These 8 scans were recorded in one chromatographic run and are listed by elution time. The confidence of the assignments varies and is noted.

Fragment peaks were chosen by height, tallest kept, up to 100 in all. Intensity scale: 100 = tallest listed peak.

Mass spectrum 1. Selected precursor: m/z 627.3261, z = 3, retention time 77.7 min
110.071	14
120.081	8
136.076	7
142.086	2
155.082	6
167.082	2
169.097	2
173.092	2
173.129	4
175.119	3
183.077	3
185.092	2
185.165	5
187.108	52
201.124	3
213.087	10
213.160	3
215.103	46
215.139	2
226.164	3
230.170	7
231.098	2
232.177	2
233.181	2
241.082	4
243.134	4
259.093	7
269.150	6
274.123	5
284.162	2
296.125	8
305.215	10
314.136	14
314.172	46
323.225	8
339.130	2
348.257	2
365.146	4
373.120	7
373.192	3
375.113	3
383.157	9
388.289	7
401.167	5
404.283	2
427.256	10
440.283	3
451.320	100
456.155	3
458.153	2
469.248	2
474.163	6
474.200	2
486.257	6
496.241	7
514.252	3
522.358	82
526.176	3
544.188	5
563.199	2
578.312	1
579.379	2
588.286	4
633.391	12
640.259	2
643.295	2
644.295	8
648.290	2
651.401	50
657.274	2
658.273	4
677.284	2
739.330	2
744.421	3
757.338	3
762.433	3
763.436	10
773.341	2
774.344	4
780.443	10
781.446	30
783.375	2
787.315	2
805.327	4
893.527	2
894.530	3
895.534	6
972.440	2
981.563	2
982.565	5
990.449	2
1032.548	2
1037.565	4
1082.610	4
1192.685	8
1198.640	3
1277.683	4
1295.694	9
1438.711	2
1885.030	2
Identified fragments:
  451.320 y1
  226.164 y1++
  522.358 y2
  651.401 y3
  780.443 y4
  893.527 y5
  215.103 b2
  314.172 b3
  427.256 b4
  633.391 y3-H2O
  762.433 y4-H2O
  187.108 a2
  173.129 int(SL-CO)
  185.092 int(PD-CO)
  185.165 int(VI-CO)
  201.124 int(SL)
  213.087 int(PD)
  213.160 int(VI)
  215.139 int(LE-CO)
  231.098 int(EE-CO)
  241.082 int(EE-H2O)
  243.134 int(LE)
  259.093 int(EE)
  274.123 int(IC(+57.02))
  296.125 int(PDT-H2O)
  314.136 int(PDT)
  373.120 int(C(+57.02)PD)
  373.192 int(VIC(+57.02))
  401.167 int(PDTS)
  474.163 int(C(+57.02)PDT)
  514.252 int(PDTSL)
  643.295 int(PDTSLE)
  305.215 intact tag
Possible peptides:
1. DVVIC(+57.02)PDTSLEEAK(+304.21), probability 99%
Elemental formula: C74[13C]7H135N17[15N]2O29S
Intensity explained: 65%
Taxon: Rattus norvegicus
Precursor neutral mass: 1878.956 Da

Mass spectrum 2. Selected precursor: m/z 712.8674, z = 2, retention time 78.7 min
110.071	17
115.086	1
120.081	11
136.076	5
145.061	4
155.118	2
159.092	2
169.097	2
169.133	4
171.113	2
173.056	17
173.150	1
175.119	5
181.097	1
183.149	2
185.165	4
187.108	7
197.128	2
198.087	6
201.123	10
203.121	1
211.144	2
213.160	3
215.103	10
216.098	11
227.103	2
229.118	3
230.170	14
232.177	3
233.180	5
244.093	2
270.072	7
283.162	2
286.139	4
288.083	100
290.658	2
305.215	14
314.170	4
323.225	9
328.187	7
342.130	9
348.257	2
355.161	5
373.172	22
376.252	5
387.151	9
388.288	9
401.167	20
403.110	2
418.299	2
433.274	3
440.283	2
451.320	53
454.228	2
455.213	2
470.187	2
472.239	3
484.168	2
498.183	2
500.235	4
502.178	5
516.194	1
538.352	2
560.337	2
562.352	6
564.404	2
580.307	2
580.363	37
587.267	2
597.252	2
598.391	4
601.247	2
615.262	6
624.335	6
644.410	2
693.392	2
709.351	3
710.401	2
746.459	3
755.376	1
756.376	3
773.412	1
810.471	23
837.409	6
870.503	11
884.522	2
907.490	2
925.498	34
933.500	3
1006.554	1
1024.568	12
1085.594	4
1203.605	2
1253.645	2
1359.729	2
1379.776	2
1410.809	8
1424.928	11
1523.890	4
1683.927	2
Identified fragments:
  451.320 y1
  580.363 y2
  810.471 y4
  925.498 y5
  1024.568 y6
  173.056 b2
  288.083 b3
  401.167 b4
  500.235 b5
  615.262 b6
  562.352 y2-H2O
  693.392 y3-H2O
  907.490 y5-H2O
  1006.554 y6-H2O
  270.072 b3-H2O
  597.252 b6-H2O
  145.061 a2
  373.172 a4
  472.239 a5
  587.267 a6
  185.165 int(IV-CO)
  187.108 int(VD-CO)
  201.123 int(DI-CO)
  213.160 int(IV)
  215.103 int(VD)
  229.118 int(DI)
  286.139 int(GDI)
  314.170 int(VDV)
  328.187 int(DIV)
  305.215 intact tag
Possible peptides:
1. DGDIVDVMEK(+304.21), probability 99%
Elemental formula: C54[13C]7H102N12[15N]2O22S
Intensity explained: 60%
Precursor neutral mass: 1423.720 Da

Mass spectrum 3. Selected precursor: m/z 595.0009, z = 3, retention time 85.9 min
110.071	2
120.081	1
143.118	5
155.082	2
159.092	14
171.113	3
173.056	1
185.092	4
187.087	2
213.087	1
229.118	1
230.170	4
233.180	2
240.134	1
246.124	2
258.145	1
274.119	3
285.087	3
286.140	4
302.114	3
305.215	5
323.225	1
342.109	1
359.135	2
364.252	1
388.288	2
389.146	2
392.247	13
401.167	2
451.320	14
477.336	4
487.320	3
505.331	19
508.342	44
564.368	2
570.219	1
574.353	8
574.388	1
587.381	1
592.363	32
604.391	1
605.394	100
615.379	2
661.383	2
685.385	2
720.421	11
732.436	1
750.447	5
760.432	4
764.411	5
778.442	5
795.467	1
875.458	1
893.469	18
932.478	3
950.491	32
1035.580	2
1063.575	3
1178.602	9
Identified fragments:
  451.320 y1
  508.342 y2
  605.394 y3
  720.421 y4
  392.247 b1
  505.331 b2
  592.363 b3
  778.442 b4
  893.469 b5
  950.491 b6
  1063.575 b7
  1178.602 b8
  587.381 y3-H2O
  487.320 b2-H2O
  574.353 b3-H2O
  760.432 b4-H2O
  875.458 b5-H2O
  932.478 b6-H2O
  364.252 a1
  477.336 a2
  564.368 a3
  750.447 a4
  1035.580 a7
  143.118 int(GL-CO)
  155.082 int(PG)
  171.113 int(GL)
  173.056 int(DG)
  185.092 int(DP-CO)
  213.087 int(DP)
  229.118 int(LD)
  246.124 int(SW-CO)
  274.119 int(SW)
  286.140 int(DGL)
  302.114 int(WD)
  359.135 int(WDG)
  389.146 int(SWD)
  401.167 int(DGLD)
  159.092 imm(W)
  305.215 intact tag
Possible peptides:
1. (+304.21)-SISWDGLDPGK(+304.21), probability 99%
Elemental formula: C68[13C]14H129N15[15N]4O24
Intensity explained: 92%
Taxon: Rattus norvegicus
Precursor neutral mass: 1781.981 Da

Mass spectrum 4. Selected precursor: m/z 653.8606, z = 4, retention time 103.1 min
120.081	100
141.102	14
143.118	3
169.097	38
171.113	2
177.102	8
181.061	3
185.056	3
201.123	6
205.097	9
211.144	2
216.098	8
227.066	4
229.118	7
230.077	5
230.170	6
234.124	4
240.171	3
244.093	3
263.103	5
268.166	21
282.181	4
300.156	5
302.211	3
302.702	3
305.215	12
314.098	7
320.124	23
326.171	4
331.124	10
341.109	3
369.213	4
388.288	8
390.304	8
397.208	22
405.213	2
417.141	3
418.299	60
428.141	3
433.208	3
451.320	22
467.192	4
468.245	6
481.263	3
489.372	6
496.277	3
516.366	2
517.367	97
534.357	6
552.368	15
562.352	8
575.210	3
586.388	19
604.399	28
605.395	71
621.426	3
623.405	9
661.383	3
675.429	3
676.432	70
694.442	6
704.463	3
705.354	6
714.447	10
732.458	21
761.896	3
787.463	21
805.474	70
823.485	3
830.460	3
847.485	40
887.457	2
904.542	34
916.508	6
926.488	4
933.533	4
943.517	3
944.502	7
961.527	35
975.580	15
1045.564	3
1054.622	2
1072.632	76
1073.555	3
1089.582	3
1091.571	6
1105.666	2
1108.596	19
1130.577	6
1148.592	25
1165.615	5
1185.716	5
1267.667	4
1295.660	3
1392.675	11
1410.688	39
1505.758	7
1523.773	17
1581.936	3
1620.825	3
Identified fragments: no ion series assigned
Possible peptides: unidentified
Precursor neutral mass: 2611.413 Da

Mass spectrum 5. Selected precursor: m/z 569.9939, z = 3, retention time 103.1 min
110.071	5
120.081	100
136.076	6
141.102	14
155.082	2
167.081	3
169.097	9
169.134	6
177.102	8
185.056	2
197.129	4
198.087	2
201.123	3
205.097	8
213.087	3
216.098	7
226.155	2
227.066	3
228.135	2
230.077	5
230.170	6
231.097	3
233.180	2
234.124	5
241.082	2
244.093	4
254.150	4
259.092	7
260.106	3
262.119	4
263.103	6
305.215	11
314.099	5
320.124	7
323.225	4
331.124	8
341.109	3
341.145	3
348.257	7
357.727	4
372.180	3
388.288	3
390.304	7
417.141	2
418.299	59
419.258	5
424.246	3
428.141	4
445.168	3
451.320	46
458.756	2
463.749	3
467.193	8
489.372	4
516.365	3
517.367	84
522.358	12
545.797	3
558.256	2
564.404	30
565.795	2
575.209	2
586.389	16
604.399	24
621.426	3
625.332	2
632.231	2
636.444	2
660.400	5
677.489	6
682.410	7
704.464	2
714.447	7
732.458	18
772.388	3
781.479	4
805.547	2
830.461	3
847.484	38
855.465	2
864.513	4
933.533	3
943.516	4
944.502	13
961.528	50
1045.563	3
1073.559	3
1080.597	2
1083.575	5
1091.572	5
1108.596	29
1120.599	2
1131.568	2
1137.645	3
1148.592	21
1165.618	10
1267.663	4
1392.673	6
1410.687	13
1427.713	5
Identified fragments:
  451.320 y1
  564.404 y2
  677.489 y3
  805.547 y4
  259.092 b2
  372.180 b3
  772.388 b7
  241.082 b2-H2O
  558.256 b5-H2O
  231.097 a2
  254.150 int(GPV)
  120.081 imm(F)
  305.215 intact tag
Possible peptides:
1. EEIFGPVMQILK(+304.21), probability 85%
2. none of these, probability 15%
Elemental formula: C73[13C]7H131N15[15N]2O21S
Intensity explained: 24%
Taxon: Rattus norvegicus
Precursor neutral mass: 1706.960 Da

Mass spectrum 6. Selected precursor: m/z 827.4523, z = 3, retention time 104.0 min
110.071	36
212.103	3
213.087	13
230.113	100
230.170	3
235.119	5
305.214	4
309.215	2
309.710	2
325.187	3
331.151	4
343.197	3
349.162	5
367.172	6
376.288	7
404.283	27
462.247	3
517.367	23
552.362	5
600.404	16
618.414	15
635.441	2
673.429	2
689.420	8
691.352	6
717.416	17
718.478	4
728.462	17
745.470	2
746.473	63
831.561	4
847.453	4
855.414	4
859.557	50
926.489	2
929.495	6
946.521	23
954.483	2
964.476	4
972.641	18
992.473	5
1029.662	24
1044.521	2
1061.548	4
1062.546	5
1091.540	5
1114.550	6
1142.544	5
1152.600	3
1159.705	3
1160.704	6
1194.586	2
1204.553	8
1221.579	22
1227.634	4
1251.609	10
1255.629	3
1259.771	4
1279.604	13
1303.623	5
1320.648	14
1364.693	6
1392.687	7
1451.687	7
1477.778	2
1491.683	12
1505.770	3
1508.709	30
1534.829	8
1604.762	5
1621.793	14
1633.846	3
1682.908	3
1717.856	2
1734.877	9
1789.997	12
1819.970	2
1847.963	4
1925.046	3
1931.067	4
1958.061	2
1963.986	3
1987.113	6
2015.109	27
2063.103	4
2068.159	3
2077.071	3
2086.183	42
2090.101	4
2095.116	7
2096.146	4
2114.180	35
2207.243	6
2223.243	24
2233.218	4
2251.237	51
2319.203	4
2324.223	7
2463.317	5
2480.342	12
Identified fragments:
  230.113 y2
  367.172 y3
  691.352 y6
  847.453 y7
  946.521 y8
  1061.548 y9
  1221.579 y10
  1320.648 y11
  1451.687 y12
  1508.709 y13
  1621.793 y14
  1734.877 y15
  1963.986 y17
  2077.071 y18
  404.283 b1
  517.367 b2
  618.414 b3
  746.473 b4
  859.557 b5
  972.641 b6
  1029.662 b7
  1160.704 b8
  1259.771 b9
  1534.829 b11
  1789.997 b13
  2015.109 b15
  2114.180 b16
  2251.237 b17
  212.103 y2-H2O
  213.087 y2-NH3
  349.162 y3-H2O
  929.495 y8-NH3
  1044.521 y9-NH3
  1204.553 y10-NH3
  1303.623 y11-NH3
  1491.683 y13-NH3
  1604.762 y14-NH3
  1717.856 y15-NH3
  600.404 b3-H2O
  728.462 b4-H2O
  2233.218 b17-H2O
  376.288 a1
  718.478 a4
  831.561 a5
  1987.113 a15
  2086.183 a16
  2223.243 a17
  2480.342 parent
  235.119 int(HP)
  325.187 int(PQV)
  343.197 int(LTQ)
  462.247 int(PQVH)
  110.071 imm(H)
  305.214 intact tag
  1062.546 y9 iso1
Possible peptides:
1. (+304.21)-VLTQLLGMVC(+57.02)DVRPQVHPN, probability 99%
Elemental formula: C102[13C]7H183N29[15N]2O30S2
Intensity explained: 81%
Precursor neutral mass: 2479.335 Da

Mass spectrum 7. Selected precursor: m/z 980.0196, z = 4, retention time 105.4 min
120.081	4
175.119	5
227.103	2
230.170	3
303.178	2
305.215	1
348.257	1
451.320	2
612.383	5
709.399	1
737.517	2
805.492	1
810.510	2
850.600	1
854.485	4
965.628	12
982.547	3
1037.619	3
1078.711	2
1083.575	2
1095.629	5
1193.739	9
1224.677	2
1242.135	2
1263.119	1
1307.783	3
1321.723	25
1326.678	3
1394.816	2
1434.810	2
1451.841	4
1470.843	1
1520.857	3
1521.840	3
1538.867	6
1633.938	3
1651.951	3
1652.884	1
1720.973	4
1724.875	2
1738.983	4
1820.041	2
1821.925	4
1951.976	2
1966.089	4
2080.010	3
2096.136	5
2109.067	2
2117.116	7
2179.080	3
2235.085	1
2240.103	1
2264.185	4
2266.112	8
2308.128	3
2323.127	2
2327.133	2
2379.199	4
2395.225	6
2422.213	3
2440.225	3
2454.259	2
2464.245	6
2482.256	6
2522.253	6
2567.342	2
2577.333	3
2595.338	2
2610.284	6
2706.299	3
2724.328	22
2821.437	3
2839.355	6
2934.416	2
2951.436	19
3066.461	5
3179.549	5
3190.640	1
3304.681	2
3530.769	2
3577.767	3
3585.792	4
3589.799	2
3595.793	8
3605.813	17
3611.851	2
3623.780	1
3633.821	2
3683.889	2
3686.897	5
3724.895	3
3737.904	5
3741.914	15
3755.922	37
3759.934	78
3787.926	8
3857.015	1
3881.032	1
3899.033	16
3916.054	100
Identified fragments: no ion series assigned
Possible peptides: no reliable match
Precursor neutral mass: 3916.049 Da

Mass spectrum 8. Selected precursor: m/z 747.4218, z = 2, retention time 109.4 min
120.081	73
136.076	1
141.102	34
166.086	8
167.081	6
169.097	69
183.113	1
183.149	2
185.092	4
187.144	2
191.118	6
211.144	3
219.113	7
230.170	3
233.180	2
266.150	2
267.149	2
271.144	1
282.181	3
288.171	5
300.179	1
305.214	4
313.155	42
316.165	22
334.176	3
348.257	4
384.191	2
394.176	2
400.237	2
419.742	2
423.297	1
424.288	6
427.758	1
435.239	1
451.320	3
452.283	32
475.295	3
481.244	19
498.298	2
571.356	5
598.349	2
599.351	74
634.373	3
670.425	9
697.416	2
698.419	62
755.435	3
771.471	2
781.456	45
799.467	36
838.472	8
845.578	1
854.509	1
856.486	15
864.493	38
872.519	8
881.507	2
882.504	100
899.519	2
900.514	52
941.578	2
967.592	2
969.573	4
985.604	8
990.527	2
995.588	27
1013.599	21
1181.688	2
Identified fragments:
  166.086 y1
  313.155 y2
  384.191 y3
  481.244 y4
  452.283 b1
  599.351 b2
  698.419 b3
  799.467 b4
  900.514 b5
  1013.599 b6
  1181.688 b8
  781.456 b4-H2O
  882.504 b5-H2O
  995.588 b6-H2O
  424.288 a1
  571.356 a2
  670.425 a3
  771.471 a4
  872.519 a5
  985.604 a6
  141.102 int(PA-CO)
  169.097 int(PA)
  183.149 int(LP-CO)
  191.118 int(AF-CO)
  211.144 int(LP)
  219.113 int(AF)
  282.181 int(LPA)
  316.165 int(PAF)
  120.081 imm(F)
  305.214 intact tag
Possible peptides:
1. (+304.21)-FFVTTLPAFF, probability 99%
Elemental formula: C71[13C]7H109N11[15N]2O16
Intensity explained: 85%
Taxon: Rattus norvegicus
Precursor neutral mass: 1492.829 Da

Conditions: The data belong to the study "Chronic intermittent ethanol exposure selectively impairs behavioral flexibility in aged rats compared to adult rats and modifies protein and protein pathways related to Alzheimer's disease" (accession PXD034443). Source species: Rattus norvegicus. The sample: material: hippocampus; time: young adult (8 weeks old at start); tmt mix: ethanol gavage and water gavage rats; fraction: 5. Digestion of the proteins employed trypsin. Acquired on Q Exactive HF.